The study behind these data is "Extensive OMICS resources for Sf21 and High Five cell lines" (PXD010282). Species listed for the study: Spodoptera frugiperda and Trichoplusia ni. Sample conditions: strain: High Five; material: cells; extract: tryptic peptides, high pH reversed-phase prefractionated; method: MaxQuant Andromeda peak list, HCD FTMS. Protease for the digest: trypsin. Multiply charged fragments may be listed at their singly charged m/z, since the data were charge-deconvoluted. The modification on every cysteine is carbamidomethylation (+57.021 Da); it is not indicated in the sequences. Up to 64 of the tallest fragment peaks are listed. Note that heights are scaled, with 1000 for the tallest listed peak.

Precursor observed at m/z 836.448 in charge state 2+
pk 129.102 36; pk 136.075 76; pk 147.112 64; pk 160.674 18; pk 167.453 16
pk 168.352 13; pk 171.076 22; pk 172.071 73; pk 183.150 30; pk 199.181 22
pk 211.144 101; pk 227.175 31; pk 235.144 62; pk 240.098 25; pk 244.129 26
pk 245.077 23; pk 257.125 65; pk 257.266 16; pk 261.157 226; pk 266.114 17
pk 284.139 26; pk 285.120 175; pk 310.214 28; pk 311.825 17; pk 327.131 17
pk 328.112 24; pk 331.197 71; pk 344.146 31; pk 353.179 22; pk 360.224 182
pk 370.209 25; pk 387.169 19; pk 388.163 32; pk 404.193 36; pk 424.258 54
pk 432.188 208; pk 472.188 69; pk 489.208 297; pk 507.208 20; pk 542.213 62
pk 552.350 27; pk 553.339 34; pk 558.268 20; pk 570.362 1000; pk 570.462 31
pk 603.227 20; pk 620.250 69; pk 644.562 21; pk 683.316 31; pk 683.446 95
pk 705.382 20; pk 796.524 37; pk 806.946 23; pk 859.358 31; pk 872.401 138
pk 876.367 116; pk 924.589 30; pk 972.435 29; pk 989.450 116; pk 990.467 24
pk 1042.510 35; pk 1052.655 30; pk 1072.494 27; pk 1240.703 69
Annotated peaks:
y1	147.112
y2	261.157
y3	360.224
y5	570.362
y6	683.446
y7	796.524
y8	924.589
y9	1052.655
y11	1240.703
b2	171.076
b3	285.120
b4	432.188
b5	489.208
b6	620.250
b8	876.367
b9	989.450
y1-H2O	129.102
y2-NH3	244.129
y5-NH3	553.339
b5-NH3	472.188
b6-NH3	603.227
b9-NH3	972.435
a3	257.125
a4	404.193
int. GN	172.071
int. IP-CO	183.150
int. LI-CO	199.181
int. IP	211.144
int. LI	227.175
int. PIV	310.214
int. QQL	370.209
int. MQQ	388.163
int. PIVN	424.258
Putative IDs:
1. [Acetyl]-AGNFGMQQLIPIVNK [99%]
Elemental formula: C75H122N20O21S; Calculated monoisotopic mass: 1670.8814 Da; Share of listed intensity explained: 77%; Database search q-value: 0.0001; Observed mass: 1670.881 Da; Residues the ladder does not order: A1-G2, P11-I12